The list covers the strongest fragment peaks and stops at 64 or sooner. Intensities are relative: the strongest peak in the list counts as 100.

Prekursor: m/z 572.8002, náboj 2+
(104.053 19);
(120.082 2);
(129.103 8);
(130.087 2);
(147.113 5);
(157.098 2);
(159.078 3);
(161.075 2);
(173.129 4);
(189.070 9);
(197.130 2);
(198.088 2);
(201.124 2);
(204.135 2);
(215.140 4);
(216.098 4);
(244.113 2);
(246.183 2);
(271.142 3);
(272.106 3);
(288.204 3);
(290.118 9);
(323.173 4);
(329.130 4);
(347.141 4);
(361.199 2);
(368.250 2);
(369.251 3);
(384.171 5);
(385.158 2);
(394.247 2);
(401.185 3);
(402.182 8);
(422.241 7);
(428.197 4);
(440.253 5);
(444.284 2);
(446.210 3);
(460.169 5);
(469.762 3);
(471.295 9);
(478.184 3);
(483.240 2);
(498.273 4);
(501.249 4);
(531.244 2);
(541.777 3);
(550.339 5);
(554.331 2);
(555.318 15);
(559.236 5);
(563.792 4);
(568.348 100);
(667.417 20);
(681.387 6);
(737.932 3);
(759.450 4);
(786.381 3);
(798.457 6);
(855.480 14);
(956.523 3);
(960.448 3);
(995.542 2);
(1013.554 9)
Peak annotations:
147.113: y1 +K
246.183: y2 +V
471.295: y4 +PQ
568.348: y5 +P
667.417: y6 +V
798.457: y7 +M
855.480: y8 +G
956.523: y9 +T
1013.554: y10 +G
189.070: b2 +MG
290.118: b3 +T
347.141: b4 +G
478.184: b5 +M
129.103: y1-H2O
130.087: y1-NH3
469.762: y9-H2O^2
995.542: y10-H2O
498.273: y10-H2O^2
272.106: b3-H2O
329.130: b4-H2O
460.169: b5-H2O
559.236: b6-H2O
161.075: a2
563.792: p-H2O^2
159.078: int. GT
197.130: int. VP
198.088: int. GTG-H2O
216.098: int. GTG
323.173: int. PPQ
422.241: int. VPPQ
104.053: Imm-M
Match: MGTGMVPPQVK, probability 0.99
Modifications: none
Intensity explained: 71%
From protein: Acetyl-CoA synthetase (SAMN02745219_02866, A0A1M6KFQ1)

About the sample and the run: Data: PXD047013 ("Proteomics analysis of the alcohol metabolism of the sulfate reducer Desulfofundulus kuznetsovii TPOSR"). The sample was obtained from Desulfofundulus sp. TPOSR. Recorded for this sample: strain: TPOSR (DSM 110707); genome: GCF_011393055.1; material: cells; treatment: methanol (20 mM) as electron donor; time: mid-exponential phase. Proteolytic enzyme: trypsin. Fragmentation: HCD; instrument: Orbitrap Exploris 480.